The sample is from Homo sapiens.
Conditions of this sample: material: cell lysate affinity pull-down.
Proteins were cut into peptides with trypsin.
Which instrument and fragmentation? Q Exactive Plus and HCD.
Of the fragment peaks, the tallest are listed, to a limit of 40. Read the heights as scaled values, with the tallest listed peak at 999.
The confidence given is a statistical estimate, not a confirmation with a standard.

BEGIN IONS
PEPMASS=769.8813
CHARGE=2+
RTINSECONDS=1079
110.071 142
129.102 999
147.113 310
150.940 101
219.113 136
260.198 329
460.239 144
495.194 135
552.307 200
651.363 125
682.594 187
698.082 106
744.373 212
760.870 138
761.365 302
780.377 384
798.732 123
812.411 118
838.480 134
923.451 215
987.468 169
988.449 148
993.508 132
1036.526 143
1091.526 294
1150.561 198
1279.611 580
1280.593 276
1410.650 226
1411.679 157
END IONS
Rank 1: KMENLQQDYELK
Estimated probability: 99%
Runners-up: -
Theoretical neutral mass: 1537.7446 Da | Precursor mass error: +2.2 ppm | Intensity explained: 59% | Bonds covered: 9 of 11 | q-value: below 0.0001 | Protein: Protein fantom (RPGRIP1L, Q68CZ1) | Position in protein: 536-547 | Residues the ladder does not order: Q7-D8, Y9-E10
Identified fragments: 147.113 y1 +K, 260.198 y2 +L, 552.307 y4 +YE, 923.451 y7 +QQD, 1036.526 y8 +L, 1150.561 y9 +N, 1279.611 y10 +E, 1410.650 y11 +M, 744.373 b6, 987.468 b8 +QD, 129.102 y1-H2O, 760.870 p-H2O 2+, 761.365 p-NH3 2+